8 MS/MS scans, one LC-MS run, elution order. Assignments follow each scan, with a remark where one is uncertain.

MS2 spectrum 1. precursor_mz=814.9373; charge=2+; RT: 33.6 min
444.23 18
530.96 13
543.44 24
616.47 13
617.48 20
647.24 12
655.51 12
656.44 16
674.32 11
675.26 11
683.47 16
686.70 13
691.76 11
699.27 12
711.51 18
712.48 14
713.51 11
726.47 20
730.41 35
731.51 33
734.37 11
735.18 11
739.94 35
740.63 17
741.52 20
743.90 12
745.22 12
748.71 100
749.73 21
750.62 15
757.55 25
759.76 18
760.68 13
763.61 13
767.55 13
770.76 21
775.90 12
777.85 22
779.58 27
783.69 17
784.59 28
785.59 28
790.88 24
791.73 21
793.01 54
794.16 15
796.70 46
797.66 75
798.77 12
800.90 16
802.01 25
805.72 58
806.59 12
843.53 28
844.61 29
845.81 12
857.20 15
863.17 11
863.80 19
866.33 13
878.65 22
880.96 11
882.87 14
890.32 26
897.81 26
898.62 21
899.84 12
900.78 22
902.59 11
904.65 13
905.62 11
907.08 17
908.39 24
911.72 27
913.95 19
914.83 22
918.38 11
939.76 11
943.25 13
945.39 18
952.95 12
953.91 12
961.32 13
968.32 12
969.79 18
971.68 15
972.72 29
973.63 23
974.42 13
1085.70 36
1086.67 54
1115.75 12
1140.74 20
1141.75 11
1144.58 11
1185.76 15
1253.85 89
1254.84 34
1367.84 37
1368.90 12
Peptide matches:
1. TNDLVLEINKINQN isolated at M+1 | 0.45
2. TNDLVLEINKINQN(+0.98) | 0.15
3. TNDLVLEINKINQ(+0.98)N | 0.10
4. TNDLVLEINKIN(+0.98)QN | 0.05
Matched peaks, taking the likeliest candidate:
* 748.71 = b13++
* 1253.85 = b11
* 805.72 = precursor-H2O++
* 1367.84 = b12
* 1085.70 = y9
* 730.41 = y6
* 1254.84 = b11 M+1
* 972.72 = y8
* 843.53 = y7
* 785.59 = b7
* 543.44 = b5
* 973.63 = y8 M+1
* 1140.74 = b10
* 444.23 = b4
* 656.44 = b6
* 767.55 = b7-H2O
* 616.47 = y5
* 1368.90 = b12 M+1
* 1141.75 = b10 M+1

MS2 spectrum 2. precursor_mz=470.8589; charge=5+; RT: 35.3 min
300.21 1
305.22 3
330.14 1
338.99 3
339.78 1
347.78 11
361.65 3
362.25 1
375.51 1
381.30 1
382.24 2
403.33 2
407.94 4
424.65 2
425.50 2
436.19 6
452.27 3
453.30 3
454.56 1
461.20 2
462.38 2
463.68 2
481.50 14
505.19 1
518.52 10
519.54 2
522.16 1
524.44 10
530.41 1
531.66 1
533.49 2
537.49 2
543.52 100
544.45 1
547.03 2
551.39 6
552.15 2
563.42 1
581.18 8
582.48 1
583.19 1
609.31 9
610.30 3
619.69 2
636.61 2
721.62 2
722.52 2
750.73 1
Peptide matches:
1. FKFADIGEGLHEGVVAQIYKK isolated at M+1 | 0.95
From protein: Dihydrolipoyl dehydrogenase (pdhD, Q4A9I1)
Matched peaks:
* 543.52 = y15+++
* 481.50 = y13+++
* 518.52 = y14-H2O+++
* 524.44 = y14+++
* 609.31 = b5
* 581.18 = y16+++
* 551.39 = y4
* 305.22 = b5++
* 610.30 = b5 M+1
* 722.52 = b6
* 636.61 = y11++
* 721.62 = y13++

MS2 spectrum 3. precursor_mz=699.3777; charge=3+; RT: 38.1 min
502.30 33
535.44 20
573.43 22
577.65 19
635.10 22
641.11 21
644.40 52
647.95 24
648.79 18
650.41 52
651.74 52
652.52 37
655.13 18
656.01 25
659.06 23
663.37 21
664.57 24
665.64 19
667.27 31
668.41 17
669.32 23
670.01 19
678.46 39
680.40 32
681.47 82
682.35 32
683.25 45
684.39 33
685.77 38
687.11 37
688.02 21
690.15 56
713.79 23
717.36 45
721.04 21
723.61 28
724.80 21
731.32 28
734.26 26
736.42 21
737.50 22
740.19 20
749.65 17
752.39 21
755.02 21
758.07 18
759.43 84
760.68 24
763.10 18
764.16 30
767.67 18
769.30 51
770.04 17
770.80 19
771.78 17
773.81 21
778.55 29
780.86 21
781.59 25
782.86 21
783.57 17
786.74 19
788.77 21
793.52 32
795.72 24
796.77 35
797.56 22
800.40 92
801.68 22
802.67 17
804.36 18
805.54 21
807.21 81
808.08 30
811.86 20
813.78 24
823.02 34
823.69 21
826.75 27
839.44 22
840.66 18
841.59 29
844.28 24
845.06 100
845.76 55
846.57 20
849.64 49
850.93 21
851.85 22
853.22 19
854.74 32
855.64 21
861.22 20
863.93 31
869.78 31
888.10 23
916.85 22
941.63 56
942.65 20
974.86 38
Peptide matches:
1. ELDKTVLNLQYQFQEVK isolated at M+1 | 0.60
Matched peaks:
* 941.63 = y7
* 650.41 = y5
* 869.78 = y14++
* 778.55 = y6
* 723.61 = b12++
* 755.02 = y12++
* 805.54 = y13++
* 535.44 = y8++
* 942.65 = y7 M+1

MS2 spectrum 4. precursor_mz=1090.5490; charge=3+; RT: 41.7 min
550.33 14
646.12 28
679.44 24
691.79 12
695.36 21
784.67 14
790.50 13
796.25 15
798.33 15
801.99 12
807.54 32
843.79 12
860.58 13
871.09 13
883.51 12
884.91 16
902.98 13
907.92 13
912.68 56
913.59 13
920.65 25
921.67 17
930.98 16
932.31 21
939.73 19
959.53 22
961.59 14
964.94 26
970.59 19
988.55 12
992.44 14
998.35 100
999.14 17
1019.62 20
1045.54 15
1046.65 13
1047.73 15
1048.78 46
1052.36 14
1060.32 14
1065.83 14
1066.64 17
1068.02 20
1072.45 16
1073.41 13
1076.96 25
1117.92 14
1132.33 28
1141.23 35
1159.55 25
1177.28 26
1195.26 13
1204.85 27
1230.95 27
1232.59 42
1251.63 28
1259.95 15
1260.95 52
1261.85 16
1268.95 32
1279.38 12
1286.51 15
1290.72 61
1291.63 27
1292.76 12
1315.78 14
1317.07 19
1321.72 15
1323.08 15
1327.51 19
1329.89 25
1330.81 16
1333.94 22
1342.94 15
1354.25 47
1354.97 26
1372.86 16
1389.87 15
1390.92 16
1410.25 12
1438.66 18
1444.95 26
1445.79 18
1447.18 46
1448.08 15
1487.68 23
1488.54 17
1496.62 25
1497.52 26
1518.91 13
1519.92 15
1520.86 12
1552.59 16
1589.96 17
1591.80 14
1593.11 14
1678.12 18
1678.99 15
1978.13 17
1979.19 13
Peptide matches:
1. FEVGEGIQKQN(+0.98)VDFSAEVNQQIQEFQKK isolated at M+1 | 0.70
2. FEVGEGIQKQ(+0.98)NVDFSAEVNQQIQEFQKK isolated at M+1 | 0.05
3. FEVGEGIQKQNVDFSAEVN(+0.98)QQIQEFQKK isolated at M+1 | 0.05
Matched peaks, taking the likeliest candidate:
* 998.35 = y26+++
* 1290.72 = y10
* 912.68 = y15++
* 1354.25 = y23++
* 1447.18 = y25++
* 1048.78 = y8
* 1141.23 = y19++
* 807.54 = y6
* 1268.95 = y21++
* 646.12 = y10++
* 1291.63 = y10 M+1
* 920.65 = y7
* 679.44 = y5
* 1019.62 = y17++
* 1589.96 = y13
* 921.67 = y7 M+1
* 1372.86 = y11-NH3
* 1390.92 = y11 M+1
* 1519.92 = y12 M+1
* 1389.87 = y11
* 550.33 = y4
* 860.58 = b8
* 1518.91 = y12
* 790.50 = y6-NH3
* 988.55 = b9

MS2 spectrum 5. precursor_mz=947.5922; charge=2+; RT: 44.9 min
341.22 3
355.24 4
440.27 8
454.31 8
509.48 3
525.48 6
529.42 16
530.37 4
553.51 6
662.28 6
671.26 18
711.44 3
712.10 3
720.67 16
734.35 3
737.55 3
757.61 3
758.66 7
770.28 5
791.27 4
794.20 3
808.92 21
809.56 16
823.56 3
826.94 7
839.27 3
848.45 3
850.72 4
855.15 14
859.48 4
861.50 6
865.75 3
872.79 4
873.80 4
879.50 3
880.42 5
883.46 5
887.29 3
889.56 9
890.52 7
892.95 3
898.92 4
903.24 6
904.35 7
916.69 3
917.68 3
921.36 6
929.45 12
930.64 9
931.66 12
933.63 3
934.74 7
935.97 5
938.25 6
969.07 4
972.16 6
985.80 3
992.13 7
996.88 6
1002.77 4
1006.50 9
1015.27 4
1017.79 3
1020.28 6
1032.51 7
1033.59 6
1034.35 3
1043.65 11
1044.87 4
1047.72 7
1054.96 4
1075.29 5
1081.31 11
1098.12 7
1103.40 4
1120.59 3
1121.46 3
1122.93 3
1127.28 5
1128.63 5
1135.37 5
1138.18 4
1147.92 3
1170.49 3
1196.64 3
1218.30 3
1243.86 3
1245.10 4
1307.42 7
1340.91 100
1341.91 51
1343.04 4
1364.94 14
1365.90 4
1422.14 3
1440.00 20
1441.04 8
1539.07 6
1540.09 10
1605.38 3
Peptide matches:
1. AIGLVVPSLTGKLDGIAIR isolated at M+1 | 0.99
From protein: Glyceraldehyde-3-phosphate dehydrogenase (gap, Q4A8X7)
Matched peaks:
* 1340.91 = y13
* 1341.91 = y13 M+1
* 1440.00 = y14
* 671.26 = y13++
* 529.42 = y5
* 720.67 = y14++
* 855.15 = y17++
* 1364.94 = b14
* 1043.65 = y10
* 454.31 = b5
* 1441.04 = y14 M+1
* 553.51 = b6
* 1539.07 = y15
* 525.48 = a6
* 1365.90 = b14 M+1
* 355.24 = b4
* 530.37 = y5 M+1
* 850.72 = b9
* 757.61 = y7
* 1243.86 = y12
* 737.55 = b8
* 933.63 = b10-H2O

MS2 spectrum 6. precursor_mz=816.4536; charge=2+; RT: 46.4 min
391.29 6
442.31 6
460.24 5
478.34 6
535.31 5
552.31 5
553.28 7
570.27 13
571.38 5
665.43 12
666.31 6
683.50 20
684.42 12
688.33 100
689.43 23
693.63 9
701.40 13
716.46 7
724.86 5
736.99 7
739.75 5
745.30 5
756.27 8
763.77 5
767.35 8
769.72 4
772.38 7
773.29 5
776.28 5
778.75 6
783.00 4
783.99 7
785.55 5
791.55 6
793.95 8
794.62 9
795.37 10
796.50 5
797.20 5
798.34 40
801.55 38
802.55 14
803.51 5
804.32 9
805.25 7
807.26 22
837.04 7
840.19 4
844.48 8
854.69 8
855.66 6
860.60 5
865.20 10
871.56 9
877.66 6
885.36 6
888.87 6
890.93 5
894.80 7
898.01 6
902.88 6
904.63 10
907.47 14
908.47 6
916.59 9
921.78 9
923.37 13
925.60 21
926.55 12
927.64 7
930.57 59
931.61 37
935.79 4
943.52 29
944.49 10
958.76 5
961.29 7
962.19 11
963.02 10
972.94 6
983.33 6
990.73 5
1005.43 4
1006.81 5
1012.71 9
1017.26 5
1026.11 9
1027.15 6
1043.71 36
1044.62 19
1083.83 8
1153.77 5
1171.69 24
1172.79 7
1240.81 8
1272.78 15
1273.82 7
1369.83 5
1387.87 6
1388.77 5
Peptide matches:
1. TGSLTQLEIPLSFPK isolated at M+1 | 0.90
From protein: ATP F0F1 synthase subunit alpha (FEF30_02985, A0ABD4SWP4)
Matched peaks:
* 688.33 = y6
* 930.57 = y8
* 801.55 = y7
* 931.61 = y8 M+1
* 1043.71 = y9
* 943.52 = b9
* 1171.69 = y10
* 689.43 = y6 M+1
* 807.26 = precursor-H2O++
* 925.60 = b9-H2O
* 683.50 = b7-H2O
* 1044.62 = y9 M+1
* 1272.78 = y11
* 802.55 = y7 M+1
* 701.40 = b7
* 570.27 = b6-H2O
* 944.49 = b9 M+1
* 693.63 = y12++
* 1240.81 = b12
* 1273.82 = y11 M+1
* 736.99 = y13++
* 1172.79 = y10 M+1
* 442.31 = b5-H2O
* 1387.87 = b13
* 391.29 = y3
* 478.34 = y4
* 1388.77 = b13 M+1
* 1369.83 = b13-H2O

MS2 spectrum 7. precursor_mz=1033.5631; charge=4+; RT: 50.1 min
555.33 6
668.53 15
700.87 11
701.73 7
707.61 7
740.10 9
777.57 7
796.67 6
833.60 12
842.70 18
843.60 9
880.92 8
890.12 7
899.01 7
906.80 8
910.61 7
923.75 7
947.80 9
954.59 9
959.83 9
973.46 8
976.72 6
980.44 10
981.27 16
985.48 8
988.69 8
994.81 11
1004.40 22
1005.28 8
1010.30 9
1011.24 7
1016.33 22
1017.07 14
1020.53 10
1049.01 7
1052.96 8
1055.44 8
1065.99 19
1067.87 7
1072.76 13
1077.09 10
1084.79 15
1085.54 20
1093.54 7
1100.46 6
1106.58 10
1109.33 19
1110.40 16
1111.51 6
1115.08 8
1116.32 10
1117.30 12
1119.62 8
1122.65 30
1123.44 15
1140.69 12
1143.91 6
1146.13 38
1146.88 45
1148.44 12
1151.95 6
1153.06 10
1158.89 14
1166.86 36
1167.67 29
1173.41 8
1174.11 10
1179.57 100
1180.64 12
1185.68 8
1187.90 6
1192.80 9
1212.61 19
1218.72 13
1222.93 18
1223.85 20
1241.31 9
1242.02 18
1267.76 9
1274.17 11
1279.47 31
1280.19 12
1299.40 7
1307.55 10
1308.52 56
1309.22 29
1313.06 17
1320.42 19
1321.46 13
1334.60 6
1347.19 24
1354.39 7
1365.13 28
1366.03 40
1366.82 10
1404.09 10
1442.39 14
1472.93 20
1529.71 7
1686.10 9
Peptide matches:
1. YRGVNPTQGVISQLGLIDSVAFKPSIAN(+0.98)FTSDYQSVKK isolated at M+2 | 0.80
2. YRGVNPTQGVISQLGLIDSVAFKPSIANFTSDYQSVKK isolated at M+3 | 0.05
Deamidation and a 13C precursor both add about 1 Da.
From protein: Putative P216 surface protein (MHJ_0493, Q4A9J2)
Matched peaks, taking the likeliest candidate:
* 1308.52 = y24++
* 1166.86 = y21++
* 1365.13 = y25++
* 1223.85 = y22++ or b34+++
* 1472.93 = y27++
* 1085.54 = b21++
* 842.70 = b16++
* 1222.93 = b23++
* 981.27 = y17++
* 1158.89 = b22++
* 1280.19 = y23++
* 1148.44 = y32+++
* 700.87 = b13++
* 954.59 = y8
* 973.46 = b9
* 1185.68 = b11
* 899.01 = b17++
* 910.61 = y25+++

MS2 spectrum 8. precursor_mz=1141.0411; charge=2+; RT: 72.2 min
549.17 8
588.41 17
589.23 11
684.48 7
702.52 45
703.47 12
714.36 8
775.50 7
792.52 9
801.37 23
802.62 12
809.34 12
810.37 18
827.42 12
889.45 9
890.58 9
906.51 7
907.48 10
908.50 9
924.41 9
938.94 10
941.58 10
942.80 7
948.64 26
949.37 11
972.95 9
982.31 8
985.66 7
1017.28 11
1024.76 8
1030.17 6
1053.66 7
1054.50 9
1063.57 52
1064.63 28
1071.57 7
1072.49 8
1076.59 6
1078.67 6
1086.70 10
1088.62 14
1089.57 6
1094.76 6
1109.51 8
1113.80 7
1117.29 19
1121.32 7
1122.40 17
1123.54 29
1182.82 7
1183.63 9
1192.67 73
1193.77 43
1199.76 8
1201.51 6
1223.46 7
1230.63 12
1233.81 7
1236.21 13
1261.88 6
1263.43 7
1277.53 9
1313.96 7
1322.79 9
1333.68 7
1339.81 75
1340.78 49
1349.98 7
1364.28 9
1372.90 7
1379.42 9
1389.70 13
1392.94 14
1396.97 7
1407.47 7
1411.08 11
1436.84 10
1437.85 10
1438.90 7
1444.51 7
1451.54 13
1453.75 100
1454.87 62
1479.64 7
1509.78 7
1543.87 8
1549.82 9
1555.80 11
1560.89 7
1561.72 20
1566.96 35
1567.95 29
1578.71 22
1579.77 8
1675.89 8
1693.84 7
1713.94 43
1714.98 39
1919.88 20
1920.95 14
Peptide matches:
1. DNSSYFLNFEDFVNNLTLK isolated at M+1 | 0.85
From protein: Adhesin (MHJ_0194, Q4AAD6)
Matched peaks:
* 1453.75 = y12
* 1339.81 = y11
* 1192.67 = y10
* 1454.87 = y12 M+1
* 1063.57 = y9
* 1340.78 = y11 M+1
* 702.52 = y6
* 1713.94 = y14
* 1193.77 = y10 M+1
* 1714.98 = y14 M+1
* 1566.96 = y13
* 1567.95 = y13 M+1
* 1064.63 = y9 M+1
* 948.64 = y8
* 1578.71 = b13
* 1561.72 = b13-NH3
* 1919.88 = b16
* 810.37 = b7-NH3
* 588.41 = y5
* 1920.95 = b16 M+1
* 1088.62 = b9
* 827.42 = b7
* 703.47 = y6 M+1
* 809.34 = b7-H2O
* 941.58 = b8
* 938.94 = y15++
* 1549.82 = y13-NH3
* 924.41 = b8-NH3
* 549.17 = b5-H2O
* 714.36 = b6
* 1579.77 = b13 M+1
* 684.48 = y6-H2O
* 1479.64 = b12
* 1071.57 = b9-NH3
* 1089.57 = b9 M+1

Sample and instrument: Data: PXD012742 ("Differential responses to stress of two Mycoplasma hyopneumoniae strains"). Organisms in this study: Mesomycoplasma hyopneumoniae J and Mesomycoplasma hyopneumoniae 7448. The proteins underwent trypsin digestion. Mass spectrometer: LTQ Orbitrap Elite. Fragmentation method: CID. Fragment tolerance: 0.5 m/z.